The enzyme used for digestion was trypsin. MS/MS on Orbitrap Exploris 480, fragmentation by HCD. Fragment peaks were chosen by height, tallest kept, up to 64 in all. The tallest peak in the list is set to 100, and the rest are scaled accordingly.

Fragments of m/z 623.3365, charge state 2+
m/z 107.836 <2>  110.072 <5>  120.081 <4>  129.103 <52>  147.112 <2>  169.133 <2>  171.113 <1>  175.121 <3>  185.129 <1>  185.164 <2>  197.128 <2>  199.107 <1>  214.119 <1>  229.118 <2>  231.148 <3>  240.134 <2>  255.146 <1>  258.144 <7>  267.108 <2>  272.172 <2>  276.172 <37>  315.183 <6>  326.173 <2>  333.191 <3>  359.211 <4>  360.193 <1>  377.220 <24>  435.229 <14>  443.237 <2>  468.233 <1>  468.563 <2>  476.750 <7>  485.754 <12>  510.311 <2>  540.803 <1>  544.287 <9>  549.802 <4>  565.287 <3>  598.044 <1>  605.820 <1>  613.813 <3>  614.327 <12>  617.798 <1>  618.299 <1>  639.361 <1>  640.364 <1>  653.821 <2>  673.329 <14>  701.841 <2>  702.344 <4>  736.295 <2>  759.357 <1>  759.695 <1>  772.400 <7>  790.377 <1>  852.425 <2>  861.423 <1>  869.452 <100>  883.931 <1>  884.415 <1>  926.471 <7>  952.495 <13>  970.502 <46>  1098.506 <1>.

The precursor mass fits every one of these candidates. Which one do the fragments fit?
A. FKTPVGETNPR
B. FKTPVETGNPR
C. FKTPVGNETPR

Answer: B
Count of matched b and y ions: 11 for A, 13 for B and 11 for C.

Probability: 99%
Annotated peaks:
y8	869.452
y9	970.502
b2	276.172
b3	377.220
y6	673.329
y8^2+	435.229
y9-H2O	952.495
prec-H2O^2+	614.327
y9^2+	485.754
y5	544.287
y9-H2O^2+	476.750
y7	772.400
y10^2+	549.802
Imm-F	120.081
b3-H2O	359.211
y1	175.121
y2	272.172
y4	443.237
internal PV	197.128
y8-NH3	852.425
internal VE	229.118
internal PV-CO	169.133
internal PVE	326.173
y2-NH3	255.146
b3-NH3	360.193
internal TP-CO	171.113
internal TP	199.107